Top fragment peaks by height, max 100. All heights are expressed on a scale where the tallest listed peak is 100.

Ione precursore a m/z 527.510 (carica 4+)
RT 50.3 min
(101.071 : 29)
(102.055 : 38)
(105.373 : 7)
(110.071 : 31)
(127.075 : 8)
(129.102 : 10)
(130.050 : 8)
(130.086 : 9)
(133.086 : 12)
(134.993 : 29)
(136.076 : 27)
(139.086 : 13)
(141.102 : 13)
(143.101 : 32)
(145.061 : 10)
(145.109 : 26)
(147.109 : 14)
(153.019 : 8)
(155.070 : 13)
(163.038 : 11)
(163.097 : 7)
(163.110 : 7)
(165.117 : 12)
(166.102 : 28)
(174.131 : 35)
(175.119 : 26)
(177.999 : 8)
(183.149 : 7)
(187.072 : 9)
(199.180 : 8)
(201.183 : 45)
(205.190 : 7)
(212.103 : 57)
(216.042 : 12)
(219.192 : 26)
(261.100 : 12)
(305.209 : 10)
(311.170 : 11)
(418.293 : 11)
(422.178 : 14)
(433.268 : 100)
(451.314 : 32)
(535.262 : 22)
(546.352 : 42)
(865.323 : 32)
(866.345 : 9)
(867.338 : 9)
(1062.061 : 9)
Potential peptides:
1. [+304.2054]-QLISGEPNVSY[+79.9663]IC[+57.0215]SR, probability 85%
2. another sequence or form, probability 15%
Mods: an iTRAQ 8-plex tag on the N-terminus, phosphorylation on Y11 and carbamidomethylation on C13; Formula: C80[13C]7H144N24[15N]O31PS; Theoretical neutral mass: 2106.0124 Da; Intensity explained: 38%; Bond coverage: 6 of 14; Observed mass: 2106.011 Da; Order not shown by the fragments: I3-V9, S10-Y11, C13-S14
Annotated peaks:
175.119,y1
422.178,y3
535.262,y4
865.323,y6
433.268,b1
546.352,b2
311.170,int. PNV
101.071,imm. Q
102.055,imm. E
136.076,imm. Y
216.042,imm. Y(ph)
305.209,cleaved tag

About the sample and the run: The sample was prepared from Drosophila melanogaster. Male reproductive systems (testis, accessory gland, ejaculatory duct and bulb) dissected; proteins extracted, digested, iTRAQ-labelled, phosphopeptides enriched with TiO2; LC-MS/MS on Q Exactive HF. Sample conditions: material: male reproductive system (testis, accessory gland, ejaculatory duct, ejaculatory bulb); extract: TiO2 phosphopeptide enrichment; mixed conditions: Wolbachia wMel-infected and uninfected males, 3 replicates each. The proteins underwent trypsin digestion. Spectra were acquired by HCD fragmentation; the instrument was Q Exactive HF.